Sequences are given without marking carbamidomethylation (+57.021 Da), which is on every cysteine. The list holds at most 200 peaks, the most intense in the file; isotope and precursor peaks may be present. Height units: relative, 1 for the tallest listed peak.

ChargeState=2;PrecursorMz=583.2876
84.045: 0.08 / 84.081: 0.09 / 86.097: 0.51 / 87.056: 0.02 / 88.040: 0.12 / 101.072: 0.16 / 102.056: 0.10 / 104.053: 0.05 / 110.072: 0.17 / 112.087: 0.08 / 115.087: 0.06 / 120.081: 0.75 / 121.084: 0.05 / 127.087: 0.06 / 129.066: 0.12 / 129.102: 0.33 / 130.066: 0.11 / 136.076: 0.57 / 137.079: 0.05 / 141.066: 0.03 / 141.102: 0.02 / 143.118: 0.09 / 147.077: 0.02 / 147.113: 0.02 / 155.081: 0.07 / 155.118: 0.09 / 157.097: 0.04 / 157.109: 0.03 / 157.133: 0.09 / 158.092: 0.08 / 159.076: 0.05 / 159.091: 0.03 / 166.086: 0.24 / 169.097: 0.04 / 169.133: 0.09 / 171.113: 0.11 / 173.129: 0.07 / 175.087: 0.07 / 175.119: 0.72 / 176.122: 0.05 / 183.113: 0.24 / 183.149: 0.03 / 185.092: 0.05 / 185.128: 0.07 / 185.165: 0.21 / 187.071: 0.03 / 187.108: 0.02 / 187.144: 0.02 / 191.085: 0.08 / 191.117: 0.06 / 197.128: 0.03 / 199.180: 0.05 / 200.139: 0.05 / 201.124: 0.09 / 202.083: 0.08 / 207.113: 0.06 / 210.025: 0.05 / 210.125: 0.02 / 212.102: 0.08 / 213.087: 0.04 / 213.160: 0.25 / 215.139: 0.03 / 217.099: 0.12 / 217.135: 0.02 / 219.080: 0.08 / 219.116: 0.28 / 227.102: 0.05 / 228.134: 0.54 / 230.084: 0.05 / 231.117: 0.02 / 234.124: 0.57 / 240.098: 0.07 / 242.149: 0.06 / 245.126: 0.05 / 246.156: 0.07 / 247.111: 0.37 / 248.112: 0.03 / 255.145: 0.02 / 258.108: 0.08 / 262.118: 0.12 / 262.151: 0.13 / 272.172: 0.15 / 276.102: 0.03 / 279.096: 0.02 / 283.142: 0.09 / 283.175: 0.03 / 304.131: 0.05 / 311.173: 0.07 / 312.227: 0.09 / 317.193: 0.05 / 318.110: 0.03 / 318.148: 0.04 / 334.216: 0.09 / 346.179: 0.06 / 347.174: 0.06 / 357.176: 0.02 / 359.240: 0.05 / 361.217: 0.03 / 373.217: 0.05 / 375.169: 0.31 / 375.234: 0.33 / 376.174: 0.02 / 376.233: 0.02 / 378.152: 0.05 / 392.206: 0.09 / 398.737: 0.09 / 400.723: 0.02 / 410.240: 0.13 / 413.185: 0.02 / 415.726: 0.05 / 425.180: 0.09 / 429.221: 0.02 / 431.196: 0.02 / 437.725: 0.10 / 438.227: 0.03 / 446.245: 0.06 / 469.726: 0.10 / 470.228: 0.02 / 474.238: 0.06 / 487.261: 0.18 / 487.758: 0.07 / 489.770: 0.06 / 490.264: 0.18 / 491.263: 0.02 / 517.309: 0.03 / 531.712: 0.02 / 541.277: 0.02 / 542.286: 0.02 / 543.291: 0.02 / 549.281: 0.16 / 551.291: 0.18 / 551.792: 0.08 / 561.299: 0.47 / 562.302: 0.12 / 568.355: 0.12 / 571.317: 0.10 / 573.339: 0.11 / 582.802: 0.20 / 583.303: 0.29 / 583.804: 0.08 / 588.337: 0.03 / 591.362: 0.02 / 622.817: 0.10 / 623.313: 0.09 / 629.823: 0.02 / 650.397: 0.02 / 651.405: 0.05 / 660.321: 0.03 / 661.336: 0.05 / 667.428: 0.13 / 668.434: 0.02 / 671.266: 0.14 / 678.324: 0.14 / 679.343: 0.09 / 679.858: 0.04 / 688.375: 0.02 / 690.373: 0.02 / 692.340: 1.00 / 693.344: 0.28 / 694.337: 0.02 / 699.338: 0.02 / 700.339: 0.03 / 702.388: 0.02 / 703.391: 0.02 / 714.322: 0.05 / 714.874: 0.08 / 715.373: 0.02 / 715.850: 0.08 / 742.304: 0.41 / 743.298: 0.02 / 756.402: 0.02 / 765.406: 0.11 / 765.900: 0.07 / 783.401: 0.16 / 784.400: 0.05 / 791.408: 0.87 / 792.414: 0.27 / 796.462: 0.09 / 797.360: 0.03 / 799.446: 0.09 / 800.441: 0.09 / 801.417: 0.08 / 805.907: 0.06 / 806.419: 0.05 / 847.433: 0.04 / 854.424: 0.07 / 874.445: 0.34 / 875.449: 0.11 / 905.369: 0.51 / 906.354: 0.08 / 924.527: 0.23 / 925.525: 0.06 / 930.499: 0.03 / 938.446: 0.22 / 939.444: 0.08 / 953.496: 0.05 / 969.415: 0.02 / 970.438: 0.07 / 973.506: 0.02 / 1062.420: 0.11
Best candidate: GAVM[+15.9949]VMADLSR
Probability correct: 99%
Precursor mass error: -2.1 ppm; Matched intensity: 38%; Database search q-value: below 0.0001; Protein's organism: Frankia alni; Residues the ladder does not order: G1-A2
Annotated peaks: 692.340 = y6+, 791.408 = y7+, 175.119 = y1+, 228.134 = b3+, 86.097 = Imm-L/I, 561.299 = y5+, 874.445 = y8-CH4SO+, 375.234 = y3+, 375.169 = b4+, 693.344 = y6+ M+1, 792.414 = y7+ M+1, 938.446 = y8+, 490.264 = y4+, 551.291 = prec-CH4SO++, 101.072 = a2+, 262.151 = y2+, 410.240 = b5-CH4SO+, 562.302 = y5+ M+1, 88.040 = Imm-D, 129.066 = b2+, 875.449 = y8-CH4SO+ M+1, 469.726 = y8++, 437.725 = y8-CH4SO++, 551.792 = prec-CH4SO++ M+1, 158.092 = y1-NH3+, 112.087 = Imm-R-NH3, 939.444 = y8+ M+1, 311.173 = b4-CH4SO+, 346.179 = int. VM[+15.9949]V, 347.174 = a4+, 446.245 = a5+, 474.238 = b5+, 200.139 = a3+, 245.126 = y2-NH3+, 176.122 = y1+ M+1, 378.152 = int. M[+15.9949]VM, 104.053 = Imm-M, 318.148 = int. AVM[+15.9949], 318.110 = int. MAD, 157.109 = y1-H2O+, 438.227 = y8-CH4SO++ M+1, 470.228 = y8++ M+1, 376.174 = b4+ M+1, 431.196 = int. MADL, 491.263 = y4+ M+1, 210.125 = b3-H2O+, 541.277 = b6-CH4SO+

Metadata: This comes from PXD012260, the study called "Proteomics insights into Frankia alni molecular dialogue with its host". In terms of species, the sample is from Frankia alni ACN14a. The sample: strain: ACN14a. Digestion of the proteins employed trypsin. The instrument in this experiment was Q Exactive.